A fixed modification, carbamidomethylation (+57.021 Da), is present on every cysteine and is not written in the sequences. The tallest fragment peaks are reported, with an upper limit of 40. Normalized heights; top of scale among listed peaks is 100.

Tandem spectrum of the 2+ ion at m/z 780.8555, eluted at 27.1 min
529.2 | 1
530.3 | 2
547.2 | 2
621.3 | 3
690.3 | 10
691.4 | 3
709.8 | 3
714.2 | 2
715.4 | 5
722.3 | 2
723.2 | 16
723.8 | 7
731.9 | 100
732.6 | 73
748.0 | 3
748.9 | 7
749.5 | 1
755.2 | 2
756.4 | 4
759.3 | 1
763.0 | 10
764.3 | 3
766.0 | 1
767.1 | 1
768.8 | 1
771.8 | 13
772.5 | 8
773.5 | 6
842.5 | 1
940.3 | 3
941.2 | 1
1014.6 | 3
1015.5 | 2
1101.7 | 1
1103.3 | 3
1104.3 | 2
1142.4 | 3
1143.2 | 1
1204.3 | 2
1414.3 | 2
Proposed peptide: RSITYS[+79.9663]PEQGSQK - very strong
Modified residues: phosphorylation on S6
Calculated monoisotopic mass: 1559.6981 Da
Error: -1.1 ppm
Matched intensity: 49%
Bonds covered: 4 of 12
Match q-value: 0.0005
Protein match: Testis expressed gene 16 (Tex16, F6Z198)
Residues: 730-742
Protein's organism: Mus musculus
Observed mass: 1559.696 Da
Residues whose order the peaks leave open: R1-T4, S6-E8, G10-K13
Marked peaks:
547.2 → y(5)
940.3 → y(8) +S[+79.9663]PE
1103.3 → y(9) +Y
621.3 → b(5)
1014.6 → b(8) +S[+79.9663]PE
1142.4 → b(9) +Q
755.2 → y(7)-18
756.4 → y(7)-17
690.3 → b(6)-98
731.9 → p-98^2
771.8 → p-18^2
691.4 → b(6)-98+i
941.2 → y(8)+i
1015.5 → b(8)+i
1143.2 → b(9)+i

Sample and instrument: Sampled organism(s): Mus musculus. The sample: run type: fraction series; material: testis; extract: phosphopeptides, SCX-IMAC enrichment; fraction: 11. Digestion protease: trypsin. Spectra were recorded on LTQ Orbitrap using CID fragmentation. Fragments were measured at unit resolution, so match them within 0.5 m/z.